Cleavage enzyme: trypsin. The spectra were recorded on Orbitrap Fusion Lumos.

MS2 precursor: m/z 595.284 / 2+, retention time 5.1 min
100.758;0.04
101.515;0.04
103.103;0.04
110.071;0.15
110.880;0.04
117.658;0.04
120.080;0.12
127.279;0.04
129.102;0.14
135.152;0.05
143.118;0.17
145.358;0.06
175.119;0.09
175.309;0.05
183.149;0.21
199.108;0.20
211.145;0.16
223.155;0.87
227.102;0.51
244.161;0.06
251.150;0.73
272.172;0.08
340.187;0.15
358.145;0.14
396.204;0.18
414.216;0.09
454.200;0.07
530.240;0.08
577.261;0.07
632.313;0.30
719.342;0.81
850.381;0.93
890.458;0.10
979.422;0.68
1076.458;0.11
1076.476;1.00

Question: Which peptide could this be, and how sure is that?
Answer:
- LPEMSGGQTNR | 99%

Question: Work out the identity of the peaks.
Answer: y1+ 175.119, a2+ 183.149, internal PE-CO 199.108, b2+ 211.145, internal PE 227.102, b3+ 340.187, internal PEM 358.145, y6+ 632.313, y7+ 719.342, y8+ 850.381, y9+ 979.422, y10+ 1076.476

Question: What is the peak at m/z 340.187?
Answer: You are looking at b3+ at m/z 340.187, which corresponds to the first 3 residues (LPE), charge 1+.

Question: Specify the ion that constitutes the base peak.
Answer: m/z 1076.476 is due to y10+, that is, the last 10 residues (PEMSGGQTNR), charge 1+.